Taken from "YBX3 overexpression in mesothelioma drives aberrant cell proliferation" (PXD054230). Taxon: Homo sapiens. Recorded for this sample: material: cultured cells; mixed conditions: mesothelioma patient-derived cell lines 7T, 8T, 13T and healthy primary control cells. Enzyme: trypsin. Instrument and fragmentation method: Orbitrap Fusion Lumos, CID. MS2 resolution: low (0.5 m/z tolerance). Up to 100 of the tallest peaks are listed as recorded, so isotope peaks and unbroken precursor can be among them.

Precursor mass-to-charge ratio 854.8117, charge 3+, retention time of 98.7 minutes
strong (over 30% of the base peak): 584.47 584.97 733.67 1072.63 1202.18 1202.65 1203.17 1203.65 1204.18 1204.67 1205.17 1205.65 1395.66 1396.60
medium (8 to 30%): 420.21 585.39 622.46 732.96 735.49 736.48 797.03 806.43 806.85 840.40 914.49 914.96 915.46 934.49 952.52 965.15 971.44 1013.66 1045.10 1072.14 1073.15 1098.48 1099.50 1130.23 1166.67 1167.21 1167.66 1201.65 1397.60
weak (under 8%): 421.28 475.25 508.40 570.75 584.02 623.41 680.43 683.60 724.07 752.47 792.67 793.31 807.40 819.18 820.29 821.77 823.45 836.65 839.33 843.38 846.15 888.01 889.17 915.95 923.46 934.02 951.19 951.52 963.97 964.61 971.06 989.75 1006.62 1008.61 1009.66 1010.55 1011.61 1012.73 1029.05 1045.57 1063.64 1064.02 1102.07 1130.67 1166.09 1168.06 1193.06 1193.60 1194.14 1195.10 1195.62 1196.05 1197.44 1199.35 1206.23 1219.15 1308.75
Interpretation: [TMTpro]-GLFIK[TMTpro]PTVFSEVTDNMR
Certainty: 0.98
Modifications: a TMTpro tag on the N-terminus and a TMTpro tag on K5; Calculated mass: 2561.4173 Da; Matched intensity: 20%; Backbone bonds with an ion: 7 of 16; Species: Homo sapiens; Observed mass: 2561.413 Da; Order not shown by the fragments: G1-L2, P6-V8, S10-D14, N15-R17
Annotated peaks: y(3) (420.21) | y(3) isotope (421.28) | b(2) (475.25) | b(5) 2+ (584.47) | b(3) (622.46) | b(3) isotope (623.41) | b(8) 2+ (732.96) | b(4) (735.49) | b(4) isotope (736.48) | b(9) 2+ (806.85) | y(13) 2+ or b(11) 2+ (914.49) | y(8) (951.52) | y(14) 2+ (971.44) | b(14) 2+ (1072.14) | y(9) (1098.48) | b(5) (1167.66) | y(12) (1395.66)